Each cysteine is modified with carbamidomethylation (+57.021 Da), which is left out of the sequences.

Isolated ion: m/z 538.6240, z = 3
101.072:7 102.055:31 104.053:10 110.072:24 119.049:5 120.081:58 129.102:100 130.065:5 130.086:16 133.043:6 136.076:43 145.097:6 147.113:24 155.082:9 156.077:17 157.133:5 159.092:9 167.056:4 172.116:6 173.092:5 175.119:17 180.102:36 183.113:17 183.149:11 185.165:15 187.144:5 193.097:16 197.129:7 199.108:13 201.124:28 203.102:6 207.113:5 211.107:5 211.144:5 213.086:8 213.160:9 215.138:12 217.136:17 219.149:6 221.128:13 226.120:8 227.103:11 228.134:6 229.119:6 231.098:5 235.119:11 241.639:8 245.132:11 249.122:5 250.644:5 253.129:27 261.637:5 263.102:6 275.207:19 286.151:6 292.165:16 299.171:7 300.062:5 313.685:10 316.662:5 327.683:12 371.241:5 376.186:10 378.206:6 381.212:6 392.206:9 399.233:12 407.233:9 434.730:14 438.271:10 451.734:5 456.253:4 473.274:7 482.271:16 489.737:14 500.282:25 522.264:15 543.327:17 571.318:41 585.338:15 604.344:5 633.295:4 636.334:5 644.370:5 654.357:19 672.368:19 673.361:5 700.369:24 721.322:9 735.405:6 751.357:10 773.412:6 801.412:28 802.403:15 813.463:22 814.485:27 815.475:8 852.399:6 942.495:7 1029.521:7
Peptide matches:
* RELTATELDFYKK	99%
Modifications: none
Error: +2.5 ppm
Share of listed intensity explained: 48%
Backbone bonds with an ion: 11 of 12
Observed mass: 1612.850 Da
Ion assignments: 147.113 (y1) | 275.207 (y2) | 438.271 (y3) | 585.338 (y4) | 700.369 (y5) | 813.463 (y6) | 407.233 (y6^2+) | 942.495 (y7) | 286.151 (b2) | 399.233 (b3) | 500.282 (b4) | 250.644 (b4^2+) | 571.318 (b5) | 672.368 (b6) | 801.412 (b7) | 1029.521 (b9) | 129.102 (y1-H2O) | 130.086 (y1-NH3) | 482.271 (b4-H2O) | 241.639 (b4-H2O^2+) | 654.357 (b6-H2O) | 327.683 (b6-H2O^2+) | 392.206 (b7-H2O^2+) | 371.241 (a3) | 543.327 (a5) | 644.370 (a6) | 773.412 (a7) | 376.186 (internal LDF) | 102.055 (imm. E) | 120.081 (imm. F) | 136.076 (imm. Y)

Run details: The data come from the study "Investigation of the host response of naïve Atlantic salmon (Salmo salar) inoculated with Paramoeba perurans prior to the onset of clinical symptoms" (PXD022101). Derived from Salmo salar. Experimental condition: material: blood serum. Proteolysis was carried out with trypsin. The peptide ions were fragmented by HCD; the mass spectrometer was Q Exactive.